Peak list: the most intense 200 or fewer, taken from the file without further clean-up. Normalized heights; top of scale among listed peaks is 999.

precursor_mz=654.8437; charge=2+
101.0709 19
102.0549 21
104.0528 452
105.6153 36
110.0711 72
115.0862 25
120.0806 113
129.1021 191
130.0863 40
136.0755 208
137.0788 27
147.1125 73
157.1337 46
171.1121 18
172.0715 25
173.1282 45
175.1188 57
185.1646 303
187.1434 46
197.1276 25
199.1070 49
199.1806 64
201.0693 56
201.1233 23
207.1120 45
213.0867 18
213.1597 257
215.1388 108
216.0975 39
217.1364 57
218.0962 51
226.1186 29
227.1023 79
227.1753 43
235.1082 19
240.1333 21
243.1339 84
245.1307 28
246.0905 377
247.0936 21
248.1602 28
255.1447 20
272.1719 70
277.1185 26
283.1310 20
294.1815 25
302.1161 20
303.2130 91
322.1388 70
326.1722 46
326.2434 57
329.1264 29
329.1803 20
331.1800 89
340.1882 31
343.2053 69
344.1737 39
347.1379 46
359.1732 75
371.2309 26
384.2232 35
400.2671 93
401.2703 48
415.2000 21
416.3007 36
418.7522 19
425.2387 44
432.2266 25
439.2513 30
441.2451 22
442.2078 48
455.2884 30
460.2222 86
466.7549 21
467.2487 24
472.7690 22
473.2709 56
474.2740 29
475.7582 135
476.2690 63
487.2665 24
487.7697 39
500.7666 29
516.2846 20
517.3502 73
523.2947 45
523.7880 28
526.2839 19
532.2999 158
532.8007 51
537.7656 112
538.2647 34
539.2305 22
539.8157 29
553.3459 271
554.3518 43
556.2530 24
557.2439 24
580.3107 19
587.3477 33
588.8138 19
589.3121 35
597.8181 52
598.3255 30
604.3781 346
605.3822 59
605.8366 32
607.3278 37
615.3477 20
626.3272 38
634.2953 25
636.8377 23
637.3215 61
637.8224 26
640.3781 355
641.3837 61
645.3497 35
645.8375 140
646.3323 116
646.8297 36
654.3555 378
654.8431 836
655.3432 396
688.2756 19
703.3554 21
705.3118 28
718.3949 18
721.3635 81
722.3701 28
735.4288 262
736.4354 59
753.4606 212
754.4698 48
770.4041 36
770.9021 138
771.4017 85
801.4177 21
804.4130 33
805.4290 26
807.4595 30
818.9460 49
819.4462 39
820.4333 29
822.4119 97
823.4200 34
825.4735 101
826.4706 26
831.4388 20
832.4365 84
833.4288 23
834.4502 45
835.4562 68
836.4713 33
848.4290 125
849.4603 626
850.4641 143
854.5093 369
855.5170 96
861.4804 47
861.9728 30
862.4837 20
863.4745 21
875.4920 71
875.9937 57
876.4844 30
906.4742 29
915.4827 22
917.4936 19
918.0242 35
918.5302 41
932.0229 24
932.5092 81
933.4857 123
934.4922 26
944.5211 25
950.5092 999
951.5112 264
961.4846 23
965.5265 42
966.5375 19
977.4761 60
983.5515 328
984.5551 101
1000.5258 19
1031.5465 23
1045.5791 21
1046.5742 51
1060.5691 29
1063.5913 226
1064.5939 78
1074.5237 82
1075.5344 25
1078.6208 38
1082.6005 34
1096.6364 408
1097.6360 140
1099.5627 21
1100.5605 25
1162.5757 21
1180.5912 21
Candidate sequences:
- GGMLTNMSTIRK: very high
PTMs: none
Chemical formula: C53H97N17O17S2
Monoisotopic mass: 1307.6690 Da
Error: +3.0 ppm
Intensity explained: 45%
Taxon: Akkermansia muciniphila
Termini: one end was not made by the enzyme
Fragment matches: 104.0528 [Imm-M], 129.1021 [y1-H2O], 130.0863 [y1-NH3], 147.1125 [y1], 187.1434 [internal LT-CO], 197.1276 [internal LT-H2O], 215.1388 [internal LT], 216.0975 [internal TN], 217.1364 [internal ML-CO], 218.0962 [a3], 245.1307 [internal ML], 246.0905 [b3], 247.0936 [b3 13C], 303.2130 [y2], 329.1264 [internal TNM-H2O], 329.1803 [internal LTN], 331.1800 [a4], 347.1379 [internal TNM], 359.1732 [b4], 416.3007 [y3], 425.2387 [y7(2+)], 432.2266 [a5], 442.2078 [b5-H2O], 460.2222 [b5], 466.7549 [y8-H2O(2+)], 467.2487 [y8-NH3(2+)], 475.7582 [y8(2+)], 517.3502 [y4], 523.2947 [y9-H2O(2+)], 523.7880 [y9-NH3(2+)], 532.2999 [y9(2+)], 532.8007 [y9(2+) 13C], 556.2530 [b6-H2O], 557.2439 [b6-NH3], 587.3477 [y5-NH3], 588.8138 [y10-H2O(2+)], 589.3121 [y10-NH3(2+)], 597.8181 [y10(2+)], 598.3255 [y10(2+) 13C], 604.3781 [y5], 605.3822 [y5 13C], 626.3272 [y11(2+)], 645.8375 [precursor-H2O(2+)], 654.8431 [precursor(2+)], 655.3432 [precursor(2+) 13C], 688.2756 [b7-NH3], 705.3118 [b7], 718.3949 [y6-NH3], 832.4365 [y7-NH3], 849.4603 [y7], 850.4641 [y7 13C], 933.4857 [y8-NH3], 934.4922 [y8-NH3 13C], 950.5092 [y8], 951.5112 [y8 13C], 1045.5791 [y9-H2O], 1046.5742 [y9-NH3], 1063.5913 [y9], 1064.5939 [y9 13C], 1162.5757 [b11]

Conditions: The sample under study is from Akkermansia muciniphila ATCC BAA-835. Experimental condition: strain: MucT (ATCC BAA-835); material: cells; medium: basal medium; treatment: vehicle control; time: 21 h. Proteins were digested with trypsin. Acquired on Orbitrap Exploris 480 with HCD.